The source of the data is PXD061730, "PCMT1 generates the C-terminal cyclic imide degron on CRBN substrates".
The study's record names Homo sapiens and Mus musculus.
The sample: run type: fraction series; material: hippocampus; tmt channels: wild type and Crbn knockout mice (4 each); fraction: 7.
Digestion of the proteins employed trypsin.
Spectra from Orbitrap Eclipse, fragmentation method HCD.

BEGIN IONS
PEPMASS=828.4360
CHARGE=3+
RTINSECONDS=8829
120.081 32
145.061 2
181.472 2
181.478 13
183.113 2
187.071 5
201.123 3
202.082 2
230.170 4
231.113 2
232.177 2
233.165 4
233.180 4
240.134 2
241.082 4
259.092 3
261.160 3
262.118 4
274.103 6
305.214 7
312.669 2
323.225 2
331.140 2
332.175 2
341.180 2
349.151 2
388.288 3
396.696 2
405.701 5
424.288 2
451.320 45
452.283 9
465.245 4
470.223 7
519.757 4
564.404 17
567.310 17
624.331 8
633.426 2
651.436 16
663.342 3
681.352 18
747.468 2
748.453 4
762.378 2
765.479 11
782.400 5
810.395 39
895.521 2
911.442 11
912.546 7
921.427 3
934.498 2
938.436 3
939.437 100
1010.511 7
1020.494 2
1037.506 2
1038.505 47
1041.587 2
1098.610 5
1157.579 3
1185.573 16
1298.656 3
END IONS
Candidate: (tmtpro)-FDGGEEVFLSGEFNSLK(tmtpro)
Conf.: 0.99
Modified residues: a TMTpro tag on the N-terminus and a TMTpro tag on K17; Calculated mass: 2482.2877 Da; Backbone bonds with an ion: 16 of 16; Source protein: 2,4-dienoyl-CoA reductase [(3E)-enoyl-CoA-producing], mitochondrial (Decr1, Q9CQ62); Residues: 299-315; Species: Mus musculus; Observed mass: 2482.286 Da; Residues whose order the peaks leave open: none
Peak identities: y_1 = 451.320; y_2 = 564.404; y_3 = 651.436; y_4 = 765.479; y_5 = 912.546; y_6 = 1041.587; y_7 = 1098.610; b_1 = 452.283; b_2 = 567.310; b_3 = 624.331; b_4 = 681.352; b_5 = 810.395; b_6 = 939.437; b_7 = 1038.505; b_8 = 1185.573; b_9 = 1298.656; y_3-H2O = 633.426; y_4-H2O = 747.468; y_4-NH3 = 748.453; y_5-NH3 = 895.521; b_4-H2O = 663.342; b_6-H2O = 921.427; b_7-H2O = 1020.494; a_1 = 424.288; a_5 = 782.400; a_6 = 911.442; a_7 = 1010.511; a_8 = 1157.579; SG internal = 145.061; LS-H2O internal = 183.113; GE internal = 187.071; LS internal = 201.123; NS internal = 202.082; FL-CO internal = 233.165; EE-H2O internal = 241.082; EE internal = 259.092; FL internal = 261.160; FN internal = 262.118; SGE internal = 274.103; FNS-H2O internal = 331.140; FNS internal = 349.151; F immonium = 120.081; intact tag = 305.214